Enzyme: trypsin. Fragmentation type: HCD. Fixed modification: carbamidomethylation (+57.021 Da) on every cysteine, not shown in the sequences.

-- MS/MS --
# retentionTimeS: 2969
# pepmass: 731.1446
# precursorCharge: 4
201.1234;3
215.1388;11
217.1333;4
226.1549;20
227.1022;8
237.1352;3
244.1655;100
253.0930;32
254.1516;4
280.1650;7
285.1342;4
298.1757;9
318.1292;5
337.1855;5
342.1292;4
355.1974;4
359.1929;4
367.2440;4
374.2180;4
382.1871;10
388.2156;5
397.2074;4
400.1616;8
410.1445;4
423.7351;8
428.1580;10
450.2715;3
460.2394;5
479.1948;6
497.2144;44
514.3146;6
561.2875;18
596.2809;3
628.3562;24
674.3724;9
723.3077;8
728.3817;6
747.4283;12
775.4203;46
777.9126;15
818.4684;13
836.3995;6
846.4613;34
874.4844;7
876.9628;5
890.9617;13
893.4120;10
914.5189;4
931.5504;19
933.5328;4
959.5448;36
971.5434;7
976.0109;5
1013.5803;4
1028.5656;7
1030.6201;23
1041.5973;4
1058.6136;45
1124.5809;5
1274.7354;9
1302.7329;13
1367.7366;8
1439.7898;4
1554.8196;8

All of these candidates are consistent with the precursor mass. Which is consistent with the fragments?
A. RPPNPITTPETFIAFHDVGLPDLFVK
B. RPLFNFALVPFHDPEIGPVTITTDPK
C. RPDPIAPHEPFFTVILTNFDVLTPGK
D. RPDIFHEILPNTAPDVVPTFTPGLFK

Result: B, RPLFNFALVPFHDPEIGPVTITTDPK. The number of matched b and y ions is 0 for A, 24 for B, 2 for C and 0 for D.

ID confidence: confident
Fragment annotation: 201.1234 int VT | 215.1388 int TI | 226.1549 y2-H2O | 227.1022 int PE | 237.1352 b2-NH3 | 244.1655 y2 | 253.0930 int HD | 254.1516 int GPV | 280.1650 int PVT-H2O | 285.1342 int FH | 298.1757 int PVT | 318.1292 int TTD | 342.1292 int DPE | 355.1974 int GPVT | 359.1929 y3 | 367.2440 b3 | 382.1871 int PFH | 388.2156 b6++ | 397.2074 int PEIG | 400.1616 int FHD | 423.7351 b7++ | 460.2394 y4 | 497.2144 int PFHD | 514.3146 b4 | 561.2875 y5 | 628.3562 b5 | 674.3724 y6 | 723.3077 int PFHDPE | 747.4283 a6 | 775.4203 b6 | 777.9126 b13++ | 818.4684 a7 | 846.4613 b7 | 874.4844 y8 | 890.9617 b15++ | 931.5504 a8 | 959.5448 b8 | 971.5434 y9 | 976.0109 b17++ | 1028.5656 y10 | 1030.6201 a9 | 1041.5973 b9-NH3 | 1058.6136 b9 | 1274.7354 a11 | 1302.7329 b11 | 1367.7366 y13 | 1439.7898 b12 | 1554.8196 b13